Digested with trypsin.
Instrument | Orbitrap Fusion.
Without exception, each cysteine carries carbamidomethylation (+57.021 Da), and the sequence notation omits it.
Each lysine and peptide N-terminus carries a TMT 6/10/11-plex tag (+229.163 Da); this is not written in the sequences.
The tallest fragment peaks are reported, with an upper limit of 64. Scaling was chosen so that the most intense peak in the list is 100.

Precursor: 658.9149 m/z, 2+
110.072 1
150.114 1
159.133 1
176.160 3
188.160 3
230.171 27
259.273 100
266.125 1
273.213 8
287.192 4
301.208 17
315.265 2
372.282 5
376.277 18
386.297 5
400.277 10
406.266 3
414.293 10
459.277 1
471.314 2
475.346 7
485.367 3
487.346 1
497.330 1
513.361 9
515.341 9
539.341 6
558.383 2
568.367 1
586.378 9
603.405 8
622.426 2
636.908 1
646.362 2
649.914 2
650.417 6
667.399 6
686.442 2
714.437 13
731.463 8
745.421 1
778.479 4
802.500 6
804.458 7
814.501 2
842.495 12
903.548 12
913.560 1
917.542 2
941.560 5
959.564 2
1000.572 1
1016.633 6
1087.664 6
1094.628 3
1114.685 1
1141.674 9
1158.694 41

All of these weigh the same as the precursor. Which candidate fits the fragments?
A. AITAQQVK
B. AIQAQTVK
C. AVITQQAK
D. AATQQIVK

Candidate A. Matched ions (b and y): 14 for A, 8 for B, 7 for C and 6 for D.

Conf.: 90%
Annotated peaks: 230.171 cleaved tag | 273.213 a1+ | 301.208 b1+ | 376.277 y1+ | 386.297 a2+ | 414.293 b2+ | 475.346 y2+ | 487.346 a3+ | 497.330 b3-H2O+ | 515.341 b3+ | 558.383 a4+ | 568.367 b4-H2O+ | 586.378 b4+ | 603.405 y3+ | 649.914 precursor-H2O++ | 686.442 a5+ | 714.437 b5+ | 731.463 y4+ | 802.500 y5+ | 814.501 a6+ | 842.495 b6+ | 903.548 y6+ | 941.560 b7+ | 1016.633 y7+
Probable second peptide in the scan: GLIHQYK, charge 2, m/z 658.91; its peaks: 400.277 b2+ | 513.361 b3+ | 539.341 y2+ | 650.417 b4+ | 667.399 y3+ | 778.479 b5+ | 804.458 y4+ | 917.542 y5+